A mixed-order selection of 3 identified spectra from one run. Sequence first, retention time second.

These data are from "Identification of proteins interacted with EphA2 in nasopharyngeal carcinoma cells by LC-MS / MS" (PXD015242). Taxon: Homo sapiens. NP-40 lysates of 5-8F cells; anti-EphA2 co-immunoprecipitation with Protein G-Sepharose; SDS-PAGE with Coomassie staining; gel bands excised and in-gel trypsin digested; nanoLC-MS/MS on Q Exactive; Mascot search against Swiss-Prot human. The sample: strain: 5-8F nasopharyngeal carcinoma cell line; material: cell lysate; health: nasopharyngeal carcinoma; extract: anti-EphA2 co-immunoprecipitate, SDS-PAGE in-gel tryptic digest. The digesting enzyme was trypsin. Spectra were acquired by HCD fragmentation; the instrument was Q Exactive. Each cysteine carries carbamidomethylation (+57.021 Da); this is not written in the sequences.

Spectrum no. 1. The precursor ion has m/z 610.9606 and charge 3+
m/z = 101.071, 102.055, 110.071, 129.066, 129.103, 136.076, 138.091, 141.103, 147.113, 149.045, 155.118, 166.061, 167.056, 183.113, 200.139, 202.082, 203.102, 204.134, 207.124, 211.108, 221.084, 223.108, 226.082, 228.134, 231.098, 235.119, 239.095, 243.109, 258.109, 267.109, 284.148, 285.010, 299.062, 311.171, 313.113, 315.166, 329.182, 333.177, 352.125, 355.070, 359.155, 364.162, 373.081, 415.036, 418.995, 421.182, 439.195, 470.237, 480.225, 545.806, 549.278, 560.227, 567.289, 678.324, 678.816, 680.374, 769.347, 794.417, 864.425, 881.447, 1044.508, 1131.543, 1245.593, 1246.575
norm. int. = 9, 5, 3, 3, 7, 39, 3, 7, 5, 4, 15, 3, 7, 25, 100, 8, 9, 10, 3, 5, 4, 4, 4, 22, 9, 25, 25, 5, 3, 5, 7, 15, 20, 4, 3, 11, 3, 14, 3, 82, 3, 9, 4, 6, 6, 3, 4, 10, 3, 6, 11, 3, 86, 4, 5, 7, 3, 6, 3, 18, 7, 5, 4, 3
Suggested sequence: NLTEQNSYSNIPHEGK
Probability correct: 0.99
Assignments: 101.071 is immonium Q, 102.055 is immonium E, 110.071 is immonium H, 129.103 is y1-H2O, 136.076 is immonium Y, 147.113 is y1, 200.139 is a2, 202.082 is internal NS, 203.102 is internal TE-CO, 204.134 is y2, 207.124 is internal PH-CO, 211.108 is b2-NH3, 228.134 is b2, 231.098 is internal TE, 235.119 is internal PH, 243.109 is internal QN, 258.109 is internal EQ, 267.109 is internal HE, 284.148 is y5(2+), 311.171 is b3-H2O, 315.166 is y3-H2O, 329.182 is b3, 333.177 is y3, 359.155 is internal TEQ, 364.162 is internal PHE, 421.182 is internal PHEG, 470.237 is y4, 549.278 is y5-H2O, 567.289 is y5, 678.324 is y12-H2O(2+), 678.816 is y12-NH3(2+), 680.374 is y6, 769.347 is b7-H2O, 794.417 is y7, 864.425 is y8-NH3, 881.447 is y8, 1044.508 is y9, 1131.543 is y10, 1245.593 is y11, 1246.575 is b11-H2O
Eluted at 19.1 min

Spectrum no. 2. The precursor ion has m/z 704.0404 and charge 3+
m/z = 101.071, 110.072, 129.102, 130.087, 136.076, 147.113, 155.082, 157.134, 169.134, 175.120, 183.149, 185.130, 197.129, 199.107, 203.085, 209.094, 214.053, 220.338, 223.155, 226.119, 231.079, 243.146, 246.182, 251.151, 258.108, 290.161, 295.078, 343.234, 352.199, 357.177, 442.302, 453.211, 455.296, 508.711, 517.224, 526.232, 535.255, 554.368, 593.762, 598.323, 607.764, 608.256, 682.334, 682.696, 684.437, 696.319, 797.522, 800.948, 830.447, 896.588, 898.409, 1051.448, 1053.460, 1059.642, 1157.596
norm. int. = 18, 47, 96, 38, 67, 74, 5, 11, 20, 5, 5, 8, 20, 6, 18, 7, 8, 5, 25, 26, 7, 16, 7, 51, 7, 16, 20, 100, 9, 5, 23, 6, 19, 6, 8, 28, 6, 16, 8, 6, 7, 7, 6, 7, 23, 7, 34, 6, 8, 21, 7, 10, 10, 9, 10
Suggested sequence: M[+15.9949]M[+15.9949]SKPQTSGAYVLNKVPVK
Probability correct: 0.99
Assignments: 101.071 is immonium Q, 129.102 is y1-H2O, 130.087 is y1-NH3, 136.076 is immonium Y, 147.113 is y1, 169.134 is internal VP-CO, 197.129 is internal VP, 226.119 is internal PQ, 231.079 is b2-CH4SO, 243.146 is internal NK, 246.182 is y2, 295.078 is b2, 343.234 is y3, 442.302 is y4, 455.296 is internal VLNK, 517.224 is b10-H2O(2+), 526.232 is b10(2+), 607.764 is b11(2+), 684.437 is y6, 797.522 is y7, 800.948 is y15(2+), 896.588 is y8, 1051.448 is b10, 1059.642 is y9
Eluted at 19.8 min

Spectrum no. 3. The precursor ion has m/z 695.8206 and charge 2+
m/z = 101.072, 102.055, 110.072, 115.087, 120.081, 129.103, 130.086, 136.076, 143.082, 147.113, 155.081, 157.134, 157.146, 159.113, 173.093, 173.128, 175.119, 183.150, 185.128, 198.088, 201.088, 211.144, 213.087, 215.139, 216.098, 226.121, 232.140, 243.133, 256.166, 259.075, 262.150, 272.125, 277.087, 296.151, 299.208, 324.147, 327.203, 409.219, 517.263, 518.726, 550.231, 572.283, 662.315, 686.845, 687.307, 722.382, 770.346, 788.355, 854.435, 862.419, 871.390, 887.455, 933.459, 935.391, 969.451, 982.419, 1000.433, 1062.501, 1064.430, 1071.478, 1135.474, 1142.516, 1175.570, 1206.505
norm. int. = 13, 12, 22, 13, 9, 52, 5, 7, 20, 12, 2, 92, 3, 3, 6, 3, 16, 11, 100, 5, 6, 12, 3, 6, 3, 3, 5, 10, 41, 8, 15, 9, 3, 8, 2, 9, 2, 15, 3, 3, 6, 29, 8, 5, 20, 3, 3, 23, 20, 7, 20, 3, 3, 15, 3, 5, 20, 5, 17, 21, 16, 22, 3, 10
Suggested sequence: ALAAEM[+15.9949]TDYFSR
Probability correct: 0.99
Assignments: 102.055 is immonium E, 115.087 is internal AA-CO, 120.081 is immonium F, 136.076 is immonium Y, 143.082 is internal AA, 157.134 is a2, 173.093 is internal AE-CO, 175.119 is y1, 185.128 is b2, 201.088 is internal AE, 256.166 is b3, 259.075 is internal EM[+15.9949]-H2O, 262.150 is y2, 272.125 is internal AAE, 277.087 is internal EM[+15.9949], 299.208 is a4, 327.203 is b4, 409.219 is y3, 572.283 is y4, 687.307 is y5, 770.346 is y6-H2O, 788.355 is y6, 871.390 is y7-CH4SO, 935.391 is y7, 982.419 is b9, 1000.433 is y8-CH4SO, 1064.430 is y8, 1071.478 is y9-CH4SO, 1135.474 is y9, 1142.516 is y10-CH4SO, 1206.505 is y10
Eluted at 26.8 min